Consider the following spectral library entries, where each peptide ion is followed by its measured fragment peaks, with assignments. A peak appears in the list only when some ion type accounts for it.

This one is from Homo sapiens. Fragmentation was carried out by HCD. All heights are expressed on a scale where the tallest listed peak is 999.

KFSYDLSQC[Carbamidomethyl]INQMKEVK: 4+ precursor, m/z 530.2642
120.0808 637 Imm-F
129.1022 999 y1-H2O
130.0861 313 y1-NH3
133.0429 294 Imm-C(cam)
136.0755 327 Imm-Y
147.1126 487 y1
183.1128 120 internal LS-H2O
201.1228 139 internal LS
216.0975 207 internal SQ
243.1097 104 internal NQ
246.1269 409 internal C[Carbamidomethyl]I-CO
246.1805 380 y2
274.1216 97 internal C[Carbamidomethyl]I
276.1701 107 b2
357.2115 109 y3-H2O
363.2035 89 b3
366.1299 120 internal SYD
375.2235 124 y3
421.2114 86 b7++
430.2175 78 y7-NH3++
438.7332 139 y7++
495.2773 127 y8++
503.3215 125 y4
526.2662 117 b4
575.2905 322 y9++
623.2793 80 b5-H2O
630.3174 157 y10-H2O++
630.8085 263 y10-NH3++
634.3629 141 y5
641.2913 842 b5
682.8362 125 y11++
726.3861 82 a6
754.3765 244 b6
762.4165 78 y6
859.4299 82 y7-NH3
876.4598 320 y7
989.5469 102 y8
1149.5653 76 y9
ID confidence: firm